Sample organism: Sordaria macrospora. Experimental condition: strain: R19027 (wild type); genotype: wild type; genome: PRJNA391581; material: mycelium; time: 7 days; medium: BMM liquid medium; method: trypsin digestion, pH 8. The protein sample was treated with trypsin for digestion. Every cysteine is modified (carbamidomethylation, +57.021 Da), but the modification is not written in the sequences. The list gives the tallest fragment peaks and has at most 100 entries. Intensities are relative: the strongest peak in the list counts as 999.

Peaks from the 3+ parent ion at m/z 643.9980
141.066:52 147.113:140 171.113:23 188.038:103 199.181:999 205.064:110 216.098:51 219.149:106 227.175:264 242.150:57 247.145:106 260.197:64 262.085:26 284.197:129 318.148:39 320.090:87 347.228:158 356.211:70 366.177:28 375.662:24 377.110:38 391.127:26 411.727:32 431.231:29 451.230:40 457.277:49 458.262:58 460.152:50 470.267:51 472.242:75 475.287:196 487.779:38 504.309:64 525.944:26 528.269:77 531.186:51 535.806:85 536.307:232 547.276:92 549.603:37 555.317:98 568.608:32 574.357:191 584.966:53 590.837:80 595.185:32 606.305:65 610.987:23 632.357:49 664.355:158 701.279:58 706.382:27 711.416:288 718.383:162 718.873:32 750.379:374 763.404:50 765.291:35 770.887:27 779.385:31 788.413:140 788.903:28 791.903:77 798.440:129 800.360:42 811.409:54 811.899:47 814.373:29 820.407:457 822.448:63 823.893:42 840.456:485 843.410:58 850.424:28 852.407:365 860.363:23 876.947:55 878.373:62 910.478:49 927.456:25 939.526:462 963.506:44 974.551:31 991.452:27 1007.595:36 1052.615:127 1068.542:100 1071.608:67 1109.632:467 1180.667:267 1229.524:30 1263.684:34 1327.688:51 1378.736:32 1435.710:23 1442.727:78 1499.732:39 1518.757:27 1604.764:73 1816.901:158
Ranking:
  LLGM(+15.99)GDM(+15.99)AGLVEHVQSLK (99%)
Mods: oxidation on M4 and oxidation on M7 | Chemical formula: C82H140N22O27S2 | Matched intensity: 74% | Bonds covered: 17 of 17 | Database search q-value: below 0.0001 | From protein: Signal recognition particle 54 kDa protein (SMACR_05070, A0A8S8ZRL2) | Position in protein: 294-311 | Taxon: Sordaria macrospora | Precursor neutral mass: 1928.972 Da
Explained peaks: [(147.113, "y1"), (171.113, "internal-LG"), (199.181, "a2"), (205.064, "internal-GM(+15.99)"), (216.098, "internal-QS"), (227.175, "b2"), (242.150, "internal-AGL"), (260.197, "y2"), (262.085, "internal-GM(+15.99)G"), (284.197, "b3"), (318.148, "internal-LGM(+15.99)"), (320.090, "internal-M(+15.99)GD"), (347.228, "y3"), (356.211, "y6^2+"), (366.177, "internal-VEH"), (377.110, "internal-GM(+15.99)GD"), (391.127, "internal-GDM(+15.99)A"), (411.727, "y7-H2O^2+"), (431.231, "b4"), (457.277, "y4-H2O"), (458.262, "y4-NH3"), (470.267, "y8^2+"), (475.287, "y4"), (549.603, "y15^3+"), (555.317, "y10^2+"), (568.608, "y16^3+"), (574.357, "y5"), (590.837, "y11^2+"), (606.305, "y17^3+"), (632.357, "y12-CH4SO^2+"), (664.355, "y12^2+"), (711.416, "y6"), (718.383, "y14-CH4SO^2+"), (750.379, "y14^2+"), (791.903, "y15-CH4SO^2+"), (814.373, "b9-CH4SO"), (820.407, "y16-CH4SO^2+"), (822.448, "y7-H2O"), (823.893, "y15^2+"), (840.456, "y7"), (843.410, "y16-H2O^2+"), (852.407, "y16^2+"), (860.363, "b9-H2O"), (878.373, "b9"), (927.456, "b10-CH4SO"), (939.526, "y8"), (991.452, "b10"), (1052.615, "y9"), (1109.632, "y10"), (1180.667, "y11"), (1327.688, "y12"), (1378.736, "y13-CH4SO"), (1442.727, "y13"), (1816.901, "y17")]